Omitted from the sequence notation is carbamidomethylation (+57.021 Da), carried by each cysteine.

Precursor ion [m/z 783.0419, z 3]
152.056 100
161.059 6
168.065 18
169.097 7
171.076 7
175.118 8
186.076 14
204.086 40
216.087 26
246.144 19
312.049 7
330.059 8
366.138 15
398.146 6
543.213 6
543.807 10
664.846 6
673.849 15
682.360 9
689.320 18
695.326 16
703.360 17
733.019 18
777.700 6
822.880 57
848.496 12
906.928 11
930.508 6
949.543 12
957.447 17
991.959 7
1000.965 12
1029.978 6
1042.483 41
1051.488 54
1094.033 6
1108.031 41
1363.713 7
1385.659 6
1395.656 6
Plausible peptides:
1) GSSGGSGAKPSDAASEAARPATSTLN	90%
Modified residues: none
Precursor mass error: -0.4 ppm
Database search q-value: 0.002
Measured neutral mass: 2346.104 Da
Stretches of unproven order: G1-K9, P10-R19, P20-A21
Identified fragments:
152.056 100 ?
161.059 6 ?
168.065 18 ?
169.097 7 internal PA
171.076 7 ?
175.118 8 ?
186.076 14 ?
204.086 40 ?
216.087 26 ?
246.144 19 y2
312.049 7 ?
330.059 8 ?
366.138 15 ?
398.146 6 ?
543.213 6 b8-H2O
543.807 10 ?
664.846 6 ?
673.849 15 ?
682.360 9 ?
689.320 18 b9
695.326 16 ?
703.360 17 y7
733.019 18 ?
777.700 6 ?
822.880 57 b19^2
848.496 12 ?
906.928 11 b21^2
930.508 6 ?
949.543 12 ?
957.447 17 b22^2
991.959 7 b23-H2O^2
1000.965 12 b23^2
1029.978 6 ?
1042.483 41 b24-H2O^2
1051.488 54 b24^2
1094.033 6 ?
1108.031 41 b25^2
1363.713 7 ?
1385.659 6 ?
1395.656 6 ?

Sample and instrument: Proteins digested either in solution (ISD) or by protein aggregation capture (PAC); optional plasma pretreatments coded SMSC and RPR; LC-MS/MS proteomics. Digestion of the proteins employed trypsin. Precursors were fragmented using HCD.